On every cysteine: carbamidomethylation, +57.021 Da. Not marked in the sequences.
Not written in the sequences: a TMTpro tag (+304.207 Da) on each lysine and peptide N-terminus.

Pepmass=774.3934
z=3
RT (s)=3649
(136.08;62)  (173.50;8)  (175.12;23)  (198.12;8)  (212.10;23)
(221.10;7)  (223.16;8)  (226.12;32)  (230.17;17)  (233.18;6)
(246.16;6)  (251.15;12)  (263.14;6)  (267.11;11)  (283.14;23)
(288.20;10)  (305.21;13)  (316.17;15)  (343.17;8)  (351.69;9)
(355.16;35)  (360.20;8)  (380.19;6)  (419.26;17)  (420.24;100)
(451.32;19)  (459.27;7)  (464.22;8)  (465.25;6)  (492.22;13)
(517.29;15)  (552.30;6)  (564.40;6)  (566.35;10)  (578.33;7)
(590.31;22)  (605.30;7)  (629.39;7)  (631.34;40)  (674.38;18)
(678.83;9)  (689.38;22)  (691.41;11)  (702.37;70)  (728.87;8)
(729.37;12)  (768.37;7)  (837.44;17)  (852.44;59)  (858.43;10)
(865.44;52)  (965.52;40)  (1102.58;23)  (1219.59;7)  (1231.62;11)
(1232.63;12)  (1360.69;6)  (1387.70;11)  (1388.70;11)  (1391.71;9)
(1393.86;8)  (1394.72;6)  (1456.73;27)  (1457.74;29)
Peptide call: DPNAYPQEHLYVMVNAR [99%]
Modified residues: only the fixed ones
Calculated mass: 2320.1595 Da
Precursor mass error: -0.5 ppm
Intensity explained: 80%
Bonds covered: 15 of 16
Taxon: Rattus norvegicus
Order not fixed by the main ion series: P6-Q7
Peak identities:
136.08,immonium Y
175.12,y1
198.12,internal PQ-28
212.10,internal PN
223.16,internal HL-28
226.12,internal PQ
246.16,y2
251.15,internal HL
263.14,internal YV
267.11,internal EH
283.14,internal PNA
305.21,whole tag
343.17,y3-17
355.16,internal PQE
360.20,y3
380.19,internal EHL
420.24,b1
459.27,y4
492.22,internal PQEH
517.29,b2
590.31,y5
605.30,internal PQEHL
631.34,b3
674.38,a4
678.83,b9^2
689.38,y6
702.37,b4
728.87,y12^2
729.37,y12^2+i
768.37,internal PQEHLY
837.44,a5
852.44,y7
865.44,b5
965.52,y8
1102.58,y9
1219.59,b8
1231.62,y10
1232.63,y10+i
1456.73,y12
1457.74,y12+i

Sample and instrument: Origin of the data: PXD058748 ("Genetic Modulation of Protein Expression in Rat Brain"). Organism(s): Rattus norvegicus. Enzyme: trypsin. Instrument: Orbitrap Fusion, HCD.